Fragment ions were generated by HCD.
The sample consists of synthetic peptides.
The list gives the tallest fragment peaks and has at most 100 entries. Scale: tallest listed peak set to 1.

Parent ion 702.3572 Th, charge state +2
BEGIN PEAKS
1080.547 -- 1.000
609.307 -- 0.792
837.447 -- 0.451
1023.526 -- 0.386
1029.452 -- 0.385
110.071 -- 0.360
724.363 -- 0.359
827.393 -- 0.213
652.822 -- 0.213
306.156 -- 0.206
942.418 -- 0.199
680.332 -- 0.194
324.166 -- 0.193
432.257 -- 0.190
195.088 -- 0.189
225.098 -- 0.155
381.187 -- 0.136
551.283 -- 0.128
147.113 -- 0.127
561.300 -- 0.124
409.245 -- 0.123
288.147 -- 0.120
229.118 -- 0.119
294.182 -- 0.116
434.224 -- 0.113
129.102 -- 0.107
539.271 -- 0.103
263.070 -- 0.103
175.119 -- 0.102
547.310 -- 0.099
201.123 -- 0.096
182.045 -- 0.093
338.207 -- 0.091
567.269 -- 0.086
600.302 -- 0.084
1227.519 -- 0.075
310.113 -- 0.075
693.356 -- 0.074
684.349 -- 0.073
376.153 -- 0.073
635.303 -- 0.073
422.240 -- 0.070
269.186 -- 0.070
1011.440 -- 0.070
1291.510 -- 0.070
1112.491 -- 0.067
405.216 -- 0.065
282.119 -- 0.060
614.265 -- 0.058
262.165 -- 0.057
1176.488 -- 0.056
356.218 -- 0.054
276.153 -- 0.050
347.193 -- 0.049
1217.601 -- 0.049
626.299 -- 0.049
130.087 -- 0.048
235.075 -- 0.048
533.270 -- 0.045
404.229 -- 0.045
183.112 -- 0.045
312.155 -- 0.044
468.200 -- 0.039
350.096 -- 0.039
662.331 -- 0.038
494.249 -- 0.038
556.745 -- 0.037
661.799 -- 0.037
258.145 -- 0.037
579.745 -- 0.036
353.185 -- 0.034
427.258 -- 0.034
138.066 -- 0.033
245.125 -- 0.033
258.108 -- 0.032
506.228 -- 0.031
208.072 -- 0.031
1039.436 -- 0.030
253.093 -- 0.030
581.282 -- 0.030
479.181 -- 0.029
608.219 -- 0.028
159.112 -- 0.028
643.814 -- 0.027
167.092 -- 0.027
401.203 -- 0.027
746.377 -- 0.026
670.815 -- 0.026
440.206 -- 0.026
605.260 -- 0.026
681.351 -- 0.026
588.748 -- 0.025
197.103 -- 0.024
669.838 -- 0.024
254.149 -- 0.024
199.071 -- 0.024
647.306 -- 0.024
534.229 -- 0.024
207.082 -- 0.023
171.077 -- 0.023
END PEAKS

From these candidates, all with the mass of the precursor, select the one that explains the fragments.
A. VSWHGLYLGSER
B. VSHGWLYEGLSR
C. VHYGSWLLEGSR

Select B (VSHGWLYEGLSR). b and y ions with a match: 8 for A, 13 for B and 3 for C.

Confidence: very strong, 99%
Fragment assignments: 175.119 -> y1; 432.257 -> y4; 561.300 -> y5; 724.363 -> y6; 837.447 -> y7; 1023.526 -> y8; 1080.547 -> y9; 1217.601 -> y10; 609.307 -> y10²⁺; 652.822 -> y11²⁺; 324.166 -> b3; 381.187 -> b4; 567.269 -> b5; 245.125 -> y2-NH3; 600.302 -> y10-H2O²⁺; 643.814 -> y11-H2O²⁺; 306.156 -> b3-H2O; 159.112 -> a2; 539.271 -> a5; 693.356 -> parent-H2O²⁺; 167.092 -> int. HG-CO; 183.112 -> int. LS-H2O; 195.088 -> int. HG; 197.103 -> int. SH-CO; 201.123 -> int. LS; 225.098 -> int. SH; 258.145 -> int. GLS; 282.119 -> int. SHG; 468.200 -> int. SHGW; 494.249 -> int. HGWL; 110.071 -> imm(H)